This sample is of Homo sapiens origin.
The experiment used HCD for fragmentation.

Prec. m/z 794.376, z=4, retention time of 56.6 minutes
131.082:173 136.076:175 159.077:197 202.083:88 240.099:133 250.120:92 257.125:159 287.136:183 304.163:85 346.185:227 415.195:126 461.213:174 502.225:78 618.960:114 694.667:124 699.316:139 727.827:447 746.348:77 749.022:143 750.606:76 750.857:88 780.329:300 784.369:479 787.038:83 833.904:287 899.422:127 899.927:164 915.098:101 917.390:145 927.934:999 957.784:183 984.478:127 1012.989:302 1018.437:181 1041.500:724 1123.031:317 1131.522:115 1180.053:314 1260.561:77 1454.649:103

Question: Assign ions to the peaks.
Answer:
y3 +NGR	346.185
y4 +D	461.213
y7 +GFD	780.329
y8 +H	917.390
y9 +T	1018.437
y10 +I	1131.522
y11 +E	1260.561
y12^2+ +H	699.316
y13 +G	1454.649
y13^2+	727.827
y14^2+ +I	784.369
y15^2+ +V	833.904
y16^2+ +M	899.422
y17^2+ +G	927.934
y17^3+	618.960
y18^2+ +I	984.478
y19^2+ +G	1012.989
y20^2+ +G	1041.500
y20^3+	694.667
y21^2+ +Y	1123.031
y21^3+	749.022
y22^2+ +N	1180.053
y22^3+	787.038
b2 +SA	159.077
b3 +Q	287.136
b4 +Q	415.195
b5 +S	502.225
a2	131.082
internal-SN	202.083
internal-QQ	257.125
imm(Y)	136.076
y16^2+ 13C	899.927

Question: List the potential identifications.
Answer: SAQQSNSLNYGGIGMVIGHEITHGFDDNGR
Confidence in the match: 0.99

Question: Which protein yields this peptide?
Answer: Neprilysin (MME, P08473), residues 566 to 595.

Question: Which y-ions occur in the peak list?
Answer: y3, y4, y7, y8, y9, y10, y11, y12, y13, y14, y15, y16, y17, y18, y19, y20, y21 and y22.